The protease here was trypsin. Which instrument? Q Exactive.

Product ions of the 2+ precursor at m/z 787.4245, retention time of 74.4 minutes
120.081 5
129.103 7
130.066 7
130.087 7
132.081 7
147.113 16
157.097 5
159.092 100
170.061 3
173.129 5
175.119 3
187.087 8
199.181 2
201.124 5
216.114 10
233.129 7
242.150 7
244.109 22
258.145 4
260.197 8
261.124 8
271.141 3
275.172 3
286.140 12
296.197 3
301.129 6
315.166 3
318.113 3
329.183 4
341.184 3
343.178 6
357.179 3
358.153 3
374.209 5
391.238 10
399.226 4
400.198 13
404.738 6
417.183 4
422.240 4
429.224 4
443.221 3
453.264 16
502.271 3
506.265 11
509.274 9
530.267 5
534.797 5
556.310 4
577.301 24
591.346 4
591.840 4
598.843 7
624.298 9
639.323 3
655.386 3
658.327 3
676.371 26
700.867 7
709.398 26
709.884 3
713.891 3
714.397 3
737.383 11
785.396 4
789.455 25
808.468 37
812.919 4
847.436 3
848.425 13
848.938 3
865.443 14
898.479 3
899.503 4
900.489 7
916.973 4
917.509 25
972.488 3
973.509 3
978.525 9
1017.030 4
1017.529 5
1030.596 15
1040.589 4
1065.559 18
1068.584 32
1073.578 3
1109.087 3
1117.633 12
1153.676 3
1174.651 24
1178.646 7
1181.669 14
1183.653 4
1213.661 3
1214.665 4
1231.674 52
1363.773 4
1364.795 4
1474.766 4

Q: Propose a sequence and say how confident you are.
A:
1) VGWGGSLQIVADMIK	high, 99%

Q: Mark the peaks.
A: {"159.092": "immonium W", "1231.674": "y12+", "1068.584": "b11+", "676.371": "y6+", "789.455": "y7+", "917.509": "y8+", "1174.651": "y11+", "577.301": "y5+", "244.109": "int. GW", "147.113": "y1+", "1030.596": "y9+", "400.198": "b4+", "1117.633": "y10+", "286.140": "int. VAD", "506.265": "y4+", "391.238": "y3+", "216.114": "int. GW-CO", "260.197": "y2+", "129.103": "a2+", "130.087": "y1-NH3+", "700.867": "y13-NH3++", "242.150": "int. LQ", "900.489": "y8-NH3+", "301.129": "int. GWG", "343.178": "b3+", "157.097": "b2+", "201.124": "int. SL", "173.129": "int. SL-CO", "374.209": "y3-NH3+", "1040.589": "a11+", "258.145": "int. GSL", "417.183": "int. VADM", "899.503": "y8-H2O+", "1474.766": "y14+", "785.396": "b8+", "329.183": "int. SLQ", "399.226": "int. IVAD", "1214.665": "y12-H2O+ isotope", "315.166": "int. GGSL", "1213.661": "y12-H2O+", "898.479": "b9+", "639.323": "b7-H2O+", "318.113": "int. ADM", "358.153": "int. GWGG"}

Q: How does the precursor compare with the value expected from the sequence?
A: Since the calculated m/z is 787.4240, the error works out to +0.7 ppm.

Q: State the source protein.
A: NADH-quinone oxidoreductase subunit H (nuoH, Q7N2J3), residues 52 to 66.

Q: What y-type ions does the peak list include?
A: y1, y2, y3, y4, y5, y6, y7, y8, y9, y10, y11, y12 and y14.